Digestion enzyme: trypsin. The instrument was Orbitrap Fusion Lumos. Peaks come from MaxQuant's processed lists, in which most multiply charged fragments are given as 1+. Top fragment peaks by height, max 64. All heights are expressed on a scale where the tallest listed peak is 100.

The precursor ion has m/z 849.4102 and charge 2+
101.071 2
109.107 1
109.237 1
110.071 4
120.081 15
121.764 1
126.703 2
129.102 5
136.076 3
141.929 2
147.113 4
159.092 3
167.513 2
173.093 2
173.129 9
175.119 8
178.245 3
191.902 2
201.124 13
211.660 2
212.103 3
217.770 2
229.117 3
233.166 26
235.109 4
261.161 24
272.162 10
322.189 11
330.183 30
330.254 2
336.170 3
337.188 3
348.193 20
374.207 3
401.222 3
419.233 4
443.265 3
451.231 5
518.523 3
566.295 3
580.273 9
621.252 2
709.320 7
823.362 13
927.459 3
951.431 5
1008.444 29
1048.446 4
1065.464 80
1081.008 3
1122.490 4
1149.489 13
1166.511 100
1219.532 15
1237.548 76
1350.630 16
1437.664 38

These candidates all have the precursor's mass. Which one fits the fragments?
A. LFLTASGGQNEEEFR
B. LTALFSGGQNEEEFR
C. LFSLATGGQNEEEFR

Option: C; peptide: LFSLATGGQNEEEFR. Match counts for b and y ions: 11 for A, 9 for B and 14 for C.

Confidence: 99%
Ion assignments: y1 (175.12) | y2 (322.19) | y3 (451.23) | y4 (580.27) | y5 (709.32) | y6 (823.36) | y8 (1008.44) | y9 (1065.46) | y10 (1166.51) | y11 (1237.55) | y12 (1350.63) | y13 (1437.66) | b2 (261.16) | b3 (348.19) | y9-NH3 (1048.45) | y10-NH3 (1149.49) | y11-H2O (1219.53) | b3-H2O (330.18) | b4-H2O (443.27) | a2 (233.17) | internal AT (173.09) | internal SL-CO (173.13) | internal SL (201.12) | internal FS (235.11) | internal SLA (272.16) | internal FSLA (419.23) | imm. Q (101.07) | imm. F (120.08)